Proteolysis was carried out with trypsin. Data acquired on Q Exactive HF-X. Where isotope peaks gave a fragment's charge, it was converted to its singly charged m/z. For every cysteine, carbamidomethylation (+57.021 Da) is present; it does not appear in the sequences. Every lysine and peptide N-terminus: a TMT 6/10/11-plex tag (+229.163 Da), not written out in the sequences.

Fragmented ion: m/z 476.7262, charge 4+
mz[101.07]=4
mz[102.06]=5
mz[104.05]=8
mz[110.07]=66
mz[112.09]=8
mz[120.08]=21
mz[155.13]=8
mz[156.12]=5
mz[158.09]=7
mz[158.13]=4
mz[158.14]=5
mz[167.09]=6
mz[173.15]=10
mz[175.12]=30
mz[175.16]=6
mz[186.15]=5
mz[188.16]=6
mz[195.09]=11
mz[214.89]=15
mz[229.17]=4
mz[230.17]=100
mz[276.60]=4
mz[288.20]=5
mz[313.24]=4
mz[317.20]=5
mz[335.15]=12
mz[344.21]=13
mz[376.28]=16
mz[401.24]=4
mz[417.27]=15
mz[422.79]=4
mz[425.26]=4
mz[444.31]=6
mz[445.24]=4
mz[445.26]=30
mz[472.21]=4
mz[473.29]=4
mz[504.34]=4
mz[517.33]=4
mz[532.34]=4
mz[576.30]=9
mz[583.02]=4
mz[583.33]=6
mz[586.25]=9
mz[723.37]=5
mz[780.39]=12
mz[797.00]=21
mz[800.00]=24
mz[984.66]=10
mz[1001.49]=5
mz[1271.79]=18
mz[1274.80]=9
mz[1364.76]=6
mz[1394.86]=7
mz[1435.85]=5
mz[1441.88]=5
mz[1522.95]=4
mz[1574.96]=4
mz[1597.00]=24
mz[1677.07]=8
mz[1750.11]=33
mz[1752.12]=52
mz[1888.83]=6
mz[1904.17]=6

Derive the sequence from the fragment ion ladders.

Precursor m/z 476.7262 at 4+ works out to 1902.876 Da neutral mass.

From a start of water plus a proton (19.018), the y ions read from the C-terminal end:
y1 175.12: +156.10 = R
y2 335.15: +160.03 = C(+57.02)
y3 472.21: +137.06 = H
y4 586.25: +114.04 = N
Whole peptide (MH+) minus the last y ion: 1317.63 = a stretch that the mass alone does not identify

From the N-terminus, the b series, with one proton (1.007) as its origin:
b1 344.21: +343.20 = N with the terminal +229.16
b2 445.26: +101.05 = T
b3 576.30: +131.04 = M
b4 723.37: +147.07 = F
b5 780.39: +57.02 = G

Between the cleavages of b 780.39 and y 586.25, by the precursor mass: 538.25 = a stretch that the mass alone does not identify

What the steps support is NTMFG<gap 538.25>NHCR; they leave the rest open.

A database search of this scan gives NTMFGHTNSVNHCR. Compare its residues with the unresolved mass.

Gap 538.25 -> HTNSV (538.250)
Peptide mass: 1902.878 Da (calculated).

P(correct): 99%
Assignments: 104.05: M immonium; 110.07: H immonium; 112.09: R-NH3 immonium; 120.08: F immonium; 158.09: y1-NH3; 175.12: y1; 230.17: intact tag; 335.15: y2; 344.21: b1; 417.27: a2; 445.26: b2; 472.21: y3; 576.30: b3; 586.25: y4; 723.37: b4; 780.39: b5